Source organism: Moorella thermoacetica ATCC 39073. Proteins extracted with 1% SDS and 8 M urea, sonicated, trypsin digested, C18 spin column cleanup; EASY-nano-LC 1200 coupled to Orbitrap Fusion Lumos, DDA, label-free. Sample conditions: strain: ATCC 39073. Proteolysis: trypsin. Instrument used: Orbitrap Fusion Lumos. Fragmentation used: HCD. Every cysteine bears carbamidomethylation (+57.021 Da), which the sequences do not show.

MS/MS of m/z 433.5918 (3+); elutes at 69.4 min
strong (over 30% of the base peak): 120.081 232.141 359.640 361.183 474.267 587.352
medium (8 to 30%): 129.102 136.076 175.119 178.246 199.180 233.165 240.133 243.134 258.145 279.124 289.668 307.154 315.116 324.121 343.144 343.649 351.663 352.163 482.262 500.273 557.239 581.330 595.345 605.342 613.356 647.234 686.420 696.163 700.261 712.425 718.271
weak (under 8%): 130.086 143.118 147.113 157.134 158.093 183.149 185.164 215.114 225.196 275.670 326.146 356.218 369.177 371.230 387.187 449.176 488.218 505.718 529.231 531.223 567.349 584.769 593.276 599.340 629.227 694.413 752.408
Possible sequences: {"EKEIIVLLEGR": "highly likely"}
Modifications: none
Formula: C58H103N15O18
Error: -5.4 ppm
Bond coverage: 9 of 10
Protein match: BREX-3 system P-loop-containing protein BrxF (Moth_0637, Q2RKS4)
Residues: 107-117
Stretches of unproven order: E1-K2
Ions assigned: 175.119 [y1] | 232.141 [y2] | 361.183 [y3] | 474.267 [y4] | 587.352 [y5] | 686.420 [y6] | 258.145 [b2] | 387.187 [b3] | 500.273 [b4] | 613.356 [b5] | 712.425 [b6] | 158.093 [y1-17] | 215.114 [y2-17] | 240.133 [b2-18] | 369.177 [b3-18] | 482.262 [b4-18] | 595.345 [b5-18] | 694.413 [b6-18] | 243.134 [EI internal] | 356.218 [EII internal] | 371.230 [KEI internal]